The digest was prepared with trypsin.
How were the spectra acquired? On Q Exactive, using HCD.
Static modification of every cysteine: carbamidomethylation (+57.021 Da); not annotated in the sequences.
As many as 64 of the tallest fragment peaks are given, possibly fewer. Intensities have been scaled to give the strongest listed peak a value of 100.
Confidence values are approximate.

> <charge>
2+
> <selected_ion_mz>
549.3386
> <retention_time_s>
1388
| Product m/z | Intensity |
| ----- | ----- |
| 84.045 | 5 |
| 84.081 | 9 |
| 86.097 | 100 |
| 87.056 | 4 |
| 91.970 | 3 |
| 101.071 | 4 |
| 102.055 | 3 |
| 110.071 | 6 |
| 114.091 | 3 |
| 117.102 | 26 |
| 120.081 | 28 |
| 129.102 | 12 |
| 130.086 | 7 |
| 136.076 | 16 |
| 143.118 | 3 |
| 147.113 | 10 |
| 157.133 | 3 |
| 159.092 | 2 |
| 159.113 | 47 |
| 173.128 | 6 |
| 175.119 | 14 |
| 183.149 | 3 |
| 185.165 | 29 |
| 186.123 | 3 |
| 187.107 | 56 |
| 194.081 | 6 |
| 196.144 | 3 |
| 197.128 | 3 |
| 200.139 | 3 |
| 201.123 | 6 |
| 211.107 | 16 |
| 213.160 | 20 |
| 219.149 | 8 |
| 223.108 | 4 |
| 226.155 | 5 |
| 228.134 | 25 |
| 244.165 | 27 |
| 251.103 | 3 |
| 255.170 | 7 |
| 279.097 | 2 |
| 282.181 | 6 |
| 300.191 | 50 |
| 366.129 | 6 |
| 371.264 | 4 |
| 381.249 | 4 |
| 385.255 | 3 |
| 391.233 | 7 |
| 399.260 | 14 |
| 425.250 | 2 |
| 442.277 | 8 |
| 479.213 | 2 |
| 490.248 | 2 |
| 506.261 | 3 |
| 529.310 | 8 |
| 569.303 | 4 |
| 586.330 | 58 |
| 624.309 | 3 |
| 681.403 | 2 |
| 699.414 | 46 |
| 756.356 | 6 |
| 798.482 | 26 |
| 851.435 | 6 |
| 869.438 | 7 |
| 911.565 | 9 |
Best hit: SVIVIGSGPIR
Match probability: 99%
Mods: none
Chemical formula: C49H88N14O14
Share of listed intensity explained: 63%
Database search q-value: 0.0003
Order not shown by the fragments: S1-V2, P9-I10
What each peak is:
- 175.119: y1+
- 385.255: y3+
- 442.277: y4+
- 529.310: y5+
- 586.330: y6+
- 699.414: y7+
- 798.482: y8+
- 911.565: y9+
- 187.107: b2+
- 300.191: b3+
- 399.260: b4+
- 425.250: y4-NH3+
- 569.303: y6-NH3+
- 681.403: y7-H2O+
- 391.233: y8-NH3++
- 282.181: b3-H2O+
- 381.249: b4-H2O+
- 159.113: a2+
- 371.264: a4+
- 185.165: int. VI-CO
- 213.160: int. VI
- 86.097: imm L/I